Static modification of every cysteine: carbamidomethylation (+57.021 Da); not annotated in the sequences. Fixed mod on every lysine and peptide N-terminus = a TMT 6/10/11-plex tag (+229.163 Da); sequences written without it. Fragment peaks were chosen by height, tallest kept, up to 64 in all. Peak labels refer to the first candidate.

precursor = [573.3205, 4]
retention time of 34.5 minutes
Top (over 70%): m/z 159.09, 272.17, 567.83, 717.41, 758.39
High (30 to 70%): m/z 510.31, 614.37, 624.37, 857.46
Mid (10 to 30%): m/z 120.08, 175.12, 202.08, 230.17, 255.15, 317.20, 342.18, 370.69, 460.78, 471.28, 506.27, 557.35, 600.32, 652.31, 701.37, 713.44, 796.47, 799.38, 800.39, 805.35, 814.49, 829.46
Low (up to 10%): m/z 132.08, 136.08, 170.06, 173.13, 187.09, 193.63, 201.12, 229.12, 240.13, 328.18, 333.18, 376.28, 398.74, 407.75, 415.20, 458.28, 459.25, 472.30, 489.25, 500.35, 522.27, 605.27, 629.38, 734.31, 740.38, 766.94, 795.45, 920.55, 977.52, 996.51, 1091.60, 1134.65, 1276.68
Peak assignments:
* 175.12 = y1+ +R
* 506.27 = y4+ +PYA
* 920.55 = y6+ +GK
* 460.78 = y6++
* 510.31 = y7++ +V
* 1134.65 = y8+ +D
* 567.83 = y8++
* 624.37 = y9++ +L
* 717.41 = y10++ +W
* 766.94 = y11++ +V
* 795.45 = y12++ +G
* 317.20 = b1+ +S
* 471.28 = b3+ +PG
* 600.32 = b4+ +E
* 701.37 = b5+ +T
* 758.39 = b6+ +G
* 857.46 = b7+ +V
* 489.25 = y4-NH3+
* 740.38 = b6-H2O+
* 829.46 = a7+
* 201.12 = int(LD-CO)
* 229.12 = int(LD)
* 328.18 = int(LDV)
* 415.20 = int(WLD)
* 629.38 = int(DVGK)
* 136.08 = imm(Y)
* 159.09 = imm(W)
* 230.17 = intact tag
ID: SPGETGVWLDVGKPYAR
Estimated confidence: 0.99
Next best: none in contention
Mods: only the fixed ones
Monoisotopic mass: 2289.2523 Da
Precursor mass error: +0.3 ppm
Explained intensity: 59%
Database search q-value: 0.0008
Measured neutral mass: 2289.253 Da
Residues the ladder does not order: P2-G3, G12-K13, P14-A16

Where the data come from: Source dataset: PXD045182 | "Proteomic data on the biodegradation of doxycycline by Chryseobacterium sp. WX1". organism=Chryseobacterium sp. P567. Conditions of this sample: strain: WX1; material: cells; time: 24 h; medium: doxycycline degradation medium. The protease used was trypsin. Setup: Orbitrap Exploris 480, HCD.